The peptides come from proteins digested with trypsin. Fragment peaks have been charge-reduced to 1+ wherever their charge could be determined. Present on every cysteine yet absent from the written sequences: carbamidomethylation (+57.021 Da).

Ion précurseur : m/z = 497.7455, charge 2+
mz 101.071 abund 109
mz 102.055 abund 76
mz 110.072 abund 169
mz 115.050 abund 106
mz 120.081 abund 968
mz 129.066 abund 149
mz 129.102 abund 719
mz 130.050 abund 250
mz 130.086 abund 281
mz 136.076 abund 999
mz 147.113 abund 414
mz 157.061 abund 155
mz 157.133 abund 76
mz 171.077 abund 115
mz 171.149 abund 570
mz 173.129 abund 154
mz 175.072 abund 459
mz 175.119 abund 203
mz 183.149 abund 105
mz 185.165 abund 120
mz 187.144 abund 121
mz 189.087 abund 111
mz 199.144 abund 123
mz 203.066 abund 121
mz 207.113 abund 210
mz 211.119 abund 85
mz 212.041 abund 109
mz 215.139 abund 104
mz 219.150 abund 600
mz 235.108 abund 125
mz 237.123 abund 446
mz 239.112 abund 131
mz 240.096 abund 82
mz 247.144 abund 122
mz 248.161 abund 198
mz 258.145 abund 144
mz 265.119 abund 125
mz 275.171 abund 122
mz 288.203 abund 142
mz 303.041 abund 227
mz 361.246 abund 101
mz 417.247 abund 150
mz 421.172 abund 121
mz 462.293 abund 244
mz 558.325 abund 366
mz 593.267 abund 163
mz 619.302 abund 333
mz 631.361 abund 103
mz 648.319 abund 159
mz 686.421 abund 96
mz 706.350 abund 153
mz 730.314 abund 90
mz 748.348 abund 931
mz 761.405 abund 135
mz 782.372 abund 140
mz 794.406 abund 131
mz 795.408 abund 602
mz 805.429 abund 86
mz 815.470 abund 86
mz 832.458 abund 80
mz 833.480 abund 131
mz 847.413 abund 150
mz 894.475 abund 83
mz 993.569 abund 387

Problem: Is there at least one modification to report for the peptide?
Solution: Negative.

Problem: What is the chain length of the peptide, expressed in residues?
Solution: Residues: 8.

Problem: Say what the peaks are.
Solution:
102.055: immonium E
120.081: immonium F
175.119: y1
219.150: a2
247.144: b2
288.203: y2
417.247: y3
619.302: y5
748.348: y6
847.413: y7

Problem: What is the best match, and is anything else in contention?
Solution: {"FVESDELR": 0.90, "FVEEQNTK": 0.05}